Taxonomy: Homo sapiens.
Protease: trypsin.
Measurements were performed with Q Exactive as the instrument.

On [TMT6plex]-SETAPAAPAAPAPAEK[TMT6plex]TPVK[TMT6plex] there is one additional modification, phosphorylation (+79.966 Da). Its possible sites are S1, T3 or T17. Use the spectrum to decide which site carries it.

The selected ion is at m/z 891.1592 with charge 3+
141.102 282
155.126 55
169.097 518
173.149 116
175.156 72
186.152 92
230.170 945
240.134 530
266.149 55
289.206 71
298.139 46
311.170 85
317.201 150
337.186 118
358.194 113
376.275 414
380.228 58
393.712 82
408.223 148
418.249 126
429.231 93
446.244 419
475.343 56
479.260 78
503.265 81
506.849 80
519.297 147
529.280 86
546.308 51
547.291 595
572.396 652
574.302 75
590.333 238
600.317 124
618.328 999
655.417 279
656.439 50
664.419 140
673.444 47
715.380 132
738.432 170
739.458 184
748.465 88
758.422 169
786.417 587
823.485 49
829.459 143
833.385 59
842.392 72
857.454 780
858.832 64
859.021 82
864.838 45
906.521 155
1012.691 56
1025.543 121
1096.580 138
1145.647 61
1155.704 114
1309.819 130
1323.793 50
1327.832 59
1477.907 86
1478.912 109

The modification sits at T17, so the peptide is [TMT6plex]-SETAPAAPAAPAPAEK[TMT6plex]T[Phospho]PVK[TMT6plex]. Placement on T17 fits b3 at 547.291, b4 at 618.328 and b7 at 857.454; placement on T3 does not. The site that agrees with b3 at 547.291, b4 at 618.328 and b7 at 857.454 is T17 and not S1.

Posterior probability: 0.99
Fragment assignments: 141.102: int. AP-CO, 169.097: int. AP, 230.170: whole tag, 240.134: int. APA, 266.149: int. PAP, 289.206: a1, 298.139: int. PAE, 311.170: int. APAA, 317.201: b1, 337.186: int. PAAP, 376.275: y1, 408.223: int. PAAPA, 418.249: a2, 446.244: b2, 475.343: y2, 479.260: int. PAAPAA, 506.849: y5-H3PO4²⁺, 519.297: a3, 529.280: b3-H2O, 547.291: b3, 572.396: y3, 590.333: a4, 600.317: b4-H2O, 618.328: b4, 655.417: y8-H3PO4²⁺, 715.380: b5, 739.458: y10-H3PO4²⁺, 758.422: a6, 786.417: b6, 823.485: int. PAPAEK[TMT6plex], 829.459: a7, 857.454: b7, 859.021: y13-H3PO4²⁺, 1012.691: y5-H3PO4, 1025.543: b9, 1096.580: b10, 1309.819: y8-H3PO4, 1477.907: y10-H3PO4, 1478.912: y10-H3PO4 iso1